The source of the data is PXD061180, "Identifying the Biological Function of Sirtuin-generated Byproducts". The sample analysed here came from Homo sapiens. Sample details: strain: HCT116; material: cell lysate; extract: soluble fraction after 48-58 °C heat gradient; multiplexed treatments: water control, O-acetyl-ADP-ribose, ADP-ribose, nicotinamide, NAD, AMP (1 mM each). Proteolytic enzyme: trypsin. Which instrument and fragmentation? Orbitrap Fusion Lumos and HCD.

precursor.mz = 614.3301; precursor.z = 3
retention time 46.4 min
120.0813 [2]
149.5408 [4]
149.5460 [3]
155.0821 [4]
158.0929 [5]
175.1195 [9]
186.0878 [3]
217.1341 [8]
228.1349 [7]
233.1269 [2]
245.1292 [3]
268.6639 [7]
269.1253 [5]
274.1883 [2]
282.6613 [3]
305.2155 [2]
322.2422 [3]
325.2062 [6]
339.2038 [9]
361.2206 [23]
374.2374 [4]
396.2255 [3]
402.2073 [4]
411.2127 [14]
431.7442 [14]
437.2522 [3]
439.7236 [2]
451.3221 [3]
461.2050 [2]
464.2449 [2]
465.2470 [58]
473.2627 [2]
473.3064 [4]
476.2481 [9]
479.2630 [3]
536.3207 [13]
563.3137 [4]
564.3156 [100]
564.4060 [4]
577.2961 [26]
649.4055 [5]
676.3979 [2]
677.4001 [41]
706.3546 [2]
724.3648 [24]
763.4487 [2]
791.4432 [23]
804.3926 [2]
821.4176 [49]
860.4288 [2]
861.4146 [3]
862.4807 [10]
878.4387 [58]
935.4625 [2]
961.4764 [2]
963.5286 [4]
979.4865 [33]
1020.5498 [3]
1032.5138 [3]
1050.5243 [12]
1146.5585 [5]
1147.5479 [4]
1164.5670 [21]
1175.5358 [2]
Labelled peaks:
- immonium F, 120.0813
- int. GP, 155.0821
- y1-NH3, 158.0929
- y1, 175.1195
- int. NA, 186.0878
- int. PF-CO, 217.1341
- int. IN, 228.1349
- int. PF, 245.1292
- y2, 274.1883
- cleaved tag, 305.2155
- y3, 361.2206
- y7-H2O^2, 402.2073
- y7^2, 411.2127
- a1, 437.2522
- y8^2, 439.7236
- int. PFTD, 461.2050
- b1, 465.2470
- y4, 476.2481
- a2, 536.3207
- b2, 564.3156
- y5, 577.2961
- a3, 649.4055
- b3, 677.4001
- y6-H2O, 706.3546
- y6, 724.3648
- a4, 763.4487
- b4, 791.4432
- y7-NH3, 804.3926
- y7, 821.4176
- y8-H2O, 860.4288
- y8-NH3, 861.4146
- b5, 862.4807
- y8, 878.4387
- y9-H2O, 961.4764
- b6, 963.5286
- y9, 979.4865
- b7, 1020.5498
- y10-H2O, 1032.5138
- y10, 1050.5243
- y11-H2O, 1146.5585
- y11-NH3, 1147.5479
- y11, 1164.5670
Proposed sequence: [+304.2071]-C[+57.0215]VINATGPFTDSVR
Probability: 90%
Modifications: a TMTpro tag on the N-terminus and carbamidomethylation on C1
Formula: C73[13C]7H130N20[15N]2O25S
Calculated mass: 1839.9474 Da
Cleavages seen: 13 of 13
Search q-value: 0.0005
From protein: Glycerol-3-phosphate dehydrogenase, mitochondrial (GPD2, P43304)
Organism: Homo sapiens
Order not shown by the fragments: none